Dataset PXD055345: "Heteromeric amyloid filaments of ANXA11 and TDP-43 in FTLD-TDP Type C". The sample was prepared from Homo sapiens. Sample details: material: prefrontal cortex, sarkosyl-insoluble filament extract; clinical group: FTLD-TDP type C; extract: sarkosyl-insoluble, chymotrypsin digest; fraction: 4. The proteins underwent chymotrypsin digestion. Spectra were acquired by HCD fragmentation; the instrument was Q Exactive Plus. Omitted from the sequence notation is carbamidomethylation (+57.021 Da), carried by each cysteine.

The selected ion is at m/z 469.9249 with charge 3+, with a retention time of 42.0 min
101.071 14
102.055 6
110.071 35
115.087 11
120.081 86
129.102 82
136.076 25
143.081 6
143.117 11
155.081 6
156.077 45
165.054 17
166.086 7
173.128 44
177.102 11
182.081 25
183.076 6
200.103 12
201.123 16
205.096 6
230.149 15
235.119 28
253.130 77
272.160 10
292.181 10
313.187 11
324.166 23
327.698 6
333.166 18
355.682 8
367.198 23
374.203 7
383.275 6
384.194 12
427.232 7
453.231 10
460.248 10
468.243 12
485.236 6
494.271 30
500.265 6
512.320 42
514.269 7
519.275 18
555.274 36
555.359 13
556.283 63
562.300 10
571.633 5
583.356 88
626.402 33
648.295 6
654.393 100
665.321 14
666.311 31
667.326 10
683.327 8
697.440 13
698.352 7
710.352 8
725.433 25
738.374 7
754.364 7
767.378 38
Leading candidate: RLLEAAAQSTKGY
ID confidence: very high
Could also be: none found
PTMs: none
Calculated monoisotopic mass: 1406.7518 Da
Matched intensity: 37%
Bond coverage: 9 of 12
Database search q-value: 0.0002
Protein match: Plectin (PLEC, Q15149)
Residues: 4599-4611
Taxon: Homo sapiens
Observed mass: 1406.753 Da
Peak identities: 654.393 b6, 583.356 b5, 512.320 b4, 555.274 y5, 666.311 y6-NH3, 136.076 imm. Y, 725.433 b7, 182.081 y1, 367.198 y3, 333.166 y6-H2O++, 101.071 imm. Q, 665.321 y6-H2O, 555.359 a5, 468.243 y4, 292.181 b5++, 683.327 y6, 754.364 y7, 374.203 internal STKG, 102.055 imm. E, 327.698 b6++, 383.275 b3